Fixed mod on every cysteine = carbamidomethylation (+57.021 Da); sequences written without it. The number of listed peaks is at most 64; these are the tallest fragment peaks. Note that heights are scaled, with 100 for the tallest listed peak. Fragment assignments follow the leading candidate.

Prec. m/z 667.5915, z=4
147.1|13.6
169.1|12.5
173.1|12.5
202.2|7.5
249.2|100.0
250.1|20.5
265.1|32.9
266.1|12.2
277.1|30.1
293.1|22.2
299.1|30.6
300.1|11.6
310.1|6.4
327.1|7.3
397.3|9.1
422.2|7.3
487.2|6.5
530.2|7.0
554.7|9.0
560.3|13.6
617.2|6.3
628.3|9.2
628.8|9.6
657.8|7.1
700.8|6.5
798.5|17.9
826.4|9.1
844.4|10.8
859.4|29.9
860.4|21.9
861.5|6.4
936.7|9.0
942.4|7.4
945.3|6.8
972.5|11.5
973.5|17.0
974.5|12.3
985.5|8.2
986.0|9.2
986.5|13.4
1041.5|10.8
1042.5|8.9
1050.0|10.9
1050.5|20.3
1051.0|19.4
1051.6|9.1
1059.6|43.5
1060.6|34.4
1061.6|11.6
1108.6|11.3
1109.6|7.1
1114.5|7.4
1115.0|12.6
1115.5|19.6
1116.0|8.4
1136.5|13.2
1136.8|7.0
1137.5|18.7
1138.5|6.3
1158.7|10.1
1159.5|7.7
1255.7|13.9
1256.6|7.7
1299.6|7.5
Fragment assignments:
m/z 249.2: a2
m/z 1059.6: y9
m/z 1060.6: y9 13C
m/z 277.1: b2
m/z 859.4: y7
m/z 293.1: y2-NH3
m/z 1050.5: y18++
m/z 1255.7: y11
m/z 560.3: y4
m/z 147.1: y1
m/z 1136.5: b19++
m/z 1115.0: y19++
m/z 972.5: y8
m/z 1158.7: y10
m/z 628.8: y11++
m/z 986.0: y17++
m/z 397.3: y3
m/z 1159.5: y10 13C
m/z 1256.6: y11 13C
m/z 422.2: b3-H2O
m/z 530.2: y9++
m/z 487.2: y8++
m/z 310.1: y2
Suggested sequence: LYYEESLRPNFPVSIGNKYSYK, probability 99%
Calculated mass: 2666.3381 Da
Share of listed intensity explained: 47%
Bonds covered: 13 of 21
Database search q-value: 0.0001
Measured neutral mass: 2666.337 Da
Residues whose order the peaks leave open: L1-Y2, S6-F11, G16-K18

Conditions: Source species: Mus musculus. Digest: trypsin. The fragment scans are low resolution (about ±0.5 m/z).